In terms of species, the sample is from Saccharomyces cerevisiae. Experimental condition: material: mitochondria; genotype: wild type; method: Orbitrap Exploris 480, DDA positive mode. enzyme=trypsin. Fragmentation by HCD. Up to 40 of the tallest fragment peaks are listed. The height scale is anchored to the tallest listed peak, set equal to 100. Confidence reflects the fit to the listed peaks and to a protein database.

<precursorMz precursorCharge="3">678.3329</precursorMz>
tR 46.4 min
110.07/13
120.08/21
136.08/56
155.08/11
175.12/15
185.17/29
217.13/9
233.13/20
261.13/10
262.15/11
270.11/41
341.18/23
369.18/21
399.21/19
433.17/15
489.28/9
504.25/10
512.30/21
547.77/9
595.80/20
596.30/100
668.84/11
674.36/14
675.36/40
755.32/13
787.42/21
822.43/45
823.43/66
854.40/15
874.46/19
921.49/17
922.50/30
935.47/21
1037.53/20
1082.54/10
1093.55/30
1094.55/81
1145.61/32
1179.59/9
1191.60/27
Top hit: NNFHQNVPFGGFGQSGIGR (confidence 0.90)
Bonds covered: 7 of 18
Protein's organism: Saccharomyces cerevisiae
Observed mass: 2031.977 Da
Termini: one end was not made by the enzyme
Annotated peaks: 110.07 [Imm-H]; 120.08 [Imm-F]; 175.12 [y(1)]; 489.28 [y(5)]; 674.36 [y(7)]; 755.32 [b(6)]; 854.40 [b(7)]; 935.47 [y(10)]; 1082.54 [y(11)]; 1179.59 [y(12)]